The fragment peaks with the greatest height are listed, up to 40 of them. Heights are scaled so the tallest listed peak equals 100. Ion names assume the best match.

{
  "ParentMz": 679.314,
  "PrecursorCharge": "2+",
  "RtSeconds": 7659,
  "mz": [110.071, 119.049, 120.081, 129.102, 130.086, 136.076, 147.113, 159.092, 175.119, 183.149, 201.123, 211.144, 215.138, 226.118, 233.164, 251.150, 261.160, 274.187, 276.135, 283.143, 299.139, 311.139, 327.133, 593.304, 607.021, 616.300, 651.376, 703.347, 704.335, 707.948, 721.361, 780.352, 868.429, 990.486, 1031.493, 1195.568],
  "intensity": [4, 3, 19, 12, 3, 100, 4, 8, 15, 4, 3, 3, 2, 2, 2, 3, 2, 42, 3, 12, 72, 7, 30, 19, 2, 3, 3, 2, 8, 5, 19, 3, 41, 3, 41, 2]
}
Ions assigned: 120.081 [imm. F], 136.076 [imm. Y], 175.119 [y1], 274.187 [y2], 276.135 [internal FQ], 283.143 [internal YF-CO], 299.139 [a2], 311.139 [internal YF], 327.133 [b2], 593.304 [y5], 703.347 [y6-H2O], 704.335 [y6-NH3], 721.361 [y6], 868.429 [y7], 1031.493 [y8]
Rank 1: YYYFQGFDVR (firm)
Monoisotopic mass: 1356.6139 Da; Intensity explained: 85%; Bond coverage: 6 of 9; From protein: Isoleucine--tRNA ligase (ileS, B9L8Z9); Protein positions: 80-89

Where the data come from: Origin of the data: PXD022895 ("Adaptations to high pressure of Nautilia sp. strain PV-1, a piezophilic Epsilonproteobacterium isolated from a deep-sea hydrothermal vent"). The sample is from Nautilia sp. PV-1. Sample conditions: strain: PV-1; material: cells; genome: NZ_CP026530. The peptides result from digestion with trypsin. Instrument = Q Exactive HF.